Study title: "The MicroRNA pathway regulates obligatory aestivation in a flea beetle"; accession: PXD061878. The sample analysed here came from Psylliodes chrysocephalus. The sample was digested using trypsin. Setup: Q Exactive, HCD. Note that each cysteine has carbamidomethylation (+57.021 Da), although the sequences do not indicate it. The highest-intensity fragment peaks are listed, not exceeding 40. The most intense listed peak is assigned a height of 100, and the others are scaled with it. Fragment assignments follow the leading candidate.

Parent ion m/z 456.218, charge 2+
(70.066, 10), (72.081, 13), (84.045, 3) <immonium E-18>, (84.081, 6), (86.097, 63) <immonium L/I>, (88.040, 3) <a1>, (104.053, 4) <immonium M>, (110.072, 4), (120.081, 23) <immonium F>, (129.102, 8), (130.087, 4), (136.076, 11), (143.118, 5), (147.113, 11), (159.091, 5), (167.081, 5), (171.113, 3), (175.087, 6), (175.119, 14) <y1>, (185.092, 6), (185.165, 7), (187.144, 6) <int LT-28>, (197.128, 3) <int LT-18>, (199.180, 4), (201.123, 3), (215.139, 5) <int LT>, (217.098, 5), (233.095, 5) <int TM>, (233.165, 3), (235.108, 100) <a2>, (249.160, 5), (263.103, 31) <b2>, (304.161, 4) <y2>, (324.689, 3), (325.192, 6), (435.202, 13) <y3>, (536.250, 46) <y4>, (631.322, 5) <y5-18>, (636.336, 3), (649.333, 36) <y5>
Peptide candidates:
- DFLTMER - 99%
Modifications: none
Theoretical neutral mass: 910.4219 Da
Cleavages seen: 5 of 6
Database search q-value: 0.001
Source protein: Titin (PSYICH_LOCUS14987, A0A9P0DEZ1)
Residues: 654-660
Taxon: Psylliodes chrysocephalus
Stretches of unproven order: D1-F2